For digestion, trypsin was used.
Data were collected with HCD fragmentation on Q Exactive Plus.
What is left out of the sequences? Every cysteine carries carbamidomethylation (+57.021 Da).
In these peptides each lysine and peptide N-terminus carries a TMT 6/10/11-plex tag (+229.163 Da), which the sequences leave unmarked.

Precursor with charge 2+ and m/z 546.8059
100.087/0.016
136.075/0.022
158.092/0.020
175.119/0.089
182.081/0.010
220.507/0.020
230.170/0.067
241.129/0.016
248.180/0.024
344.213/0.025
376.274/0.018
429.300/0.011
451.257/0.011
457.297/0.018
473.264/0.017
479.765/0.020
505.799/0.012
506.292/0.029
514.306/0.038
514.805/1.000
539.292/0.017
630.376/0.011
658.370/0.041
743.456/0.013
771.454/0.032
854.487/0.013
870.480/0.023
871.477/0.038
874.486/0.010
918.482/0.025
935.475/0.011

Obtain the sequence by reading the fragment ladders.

With a charge of 2+, the precursor at m/z 546.8059 amounts to 1091.597 Da as a neutral molecule.

b series read N-terminus first; origin at a proton (1.007):
b1 344.213: +343.206 = N with the terminal +229.16
b2 457.297: +113.084 = L/I
b4 658.370: +201.073 = a gap consistent with N + S
b5 771.454: +113.084 = L/I
b6 918.482: +147.028 = M(+15.99)
Remaining mass between the last b ion and MH+ - H2O: 156.11 = R

So far the sequence reads NL[gap 201.073]LM(ox)R, with masses in place of the unread parts. I and L are not distinguished.

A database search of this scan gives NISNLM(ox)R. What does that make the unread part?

- SN: calculated 201.075, observed 201.073
Total: 1091.596 Da calculated, 1091.597 Da from the precursor.

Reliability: confident, 99%
Peaks accounted for: 158.092 -> y1-NH3, 175.119 -> y1, 230.170 -> cleaved tag, 344.213 -> b1, 429.300 -> a2, 457.297 -> b2, 514.805 -> parent-CH4SO^2, 630.376 -> a4, 658.370 -> b4, 743.456 -> a5, 771.454 -> b5, 854.487 -> b6-CH4SO, 918.482 -> b6